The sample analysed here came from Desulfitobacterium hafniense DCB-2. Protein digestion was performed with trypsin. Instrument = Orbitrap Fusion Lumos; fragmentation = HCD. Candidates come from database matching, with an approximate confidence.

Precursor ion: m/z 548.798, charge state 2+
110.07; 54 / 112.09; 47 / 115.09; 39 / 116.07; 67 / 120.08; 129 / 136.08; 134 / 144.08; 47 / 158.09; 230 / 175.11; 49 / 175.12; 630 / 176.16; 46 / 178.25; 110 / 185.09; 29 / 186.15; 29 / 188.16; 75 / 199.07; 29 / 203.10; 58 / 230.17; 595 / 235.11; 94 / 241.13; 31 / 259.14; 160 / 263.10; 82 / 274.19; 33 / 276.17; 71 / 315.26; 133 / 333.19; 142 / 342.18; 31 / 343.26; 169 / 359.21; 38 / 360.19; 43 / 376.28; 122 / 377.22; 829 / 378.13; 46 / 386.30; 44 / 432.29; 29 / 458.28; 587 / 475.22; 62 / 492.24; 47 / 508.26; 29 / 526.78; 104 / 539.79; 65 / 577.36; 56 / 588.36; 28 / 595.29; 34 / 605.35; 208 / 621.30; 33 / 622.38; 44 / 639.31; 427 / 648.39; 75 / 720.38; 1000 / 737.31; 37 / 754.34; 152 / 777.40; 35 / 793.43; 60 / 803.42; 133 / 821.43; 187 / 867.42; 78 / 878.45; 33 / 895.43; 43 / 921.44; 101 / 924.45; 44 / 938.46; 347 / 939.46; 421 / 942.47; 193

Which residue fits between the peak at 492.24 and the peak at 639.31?
The residue matching the gap of 147.07 is phenylalanine (F), residue mass 147.07.

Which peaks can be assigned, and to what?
{"y1 +R": 175.12, "y2 +T": 276.17, "y3 +T": 377.22, "y4 +D": 492.24, "y5 +F": 639.31, "y6 +D": 754.34, "b1 +(tmt)-L": 343.26, "b2 +D": 458.28, "b3 +F": 605.35, "b4 +D": 720.38, "b5 +T": 821.43, "y1-17": 158.09, "y2-17": 259.14, "y3-18": 359.21, "y3-17": 360.19, "y4-17": 475.22, "y5-18": 621.30, "y6-17": 737.31, "b5-18": 803.42, "a1": 315.26, "a3": 577.36, "a5": 793.43, "p-18^2": 539.79, "int. TT-28": 175.11, "int. TT-18": 185.09, "int. TT": 203.10, "int. DF-28": 235.11, "int. DF": 263.10, "int. DFD": 378.13, "immonium R-17": 112.09, "immonium F": 120.08, "cleaved tag": 230.17}

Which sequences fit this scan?
(tmt)-LDFDTTR (secure, 99%)

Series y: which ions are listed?
y1, y2, y3, y4, y5 and y6.

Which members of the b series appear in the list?
b1, b2, b3, b4 and b5.

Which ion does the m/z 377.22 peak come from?
m/z 377.22 corresponds to y3, i.e. the last 3 residues (TTR), charge 1+.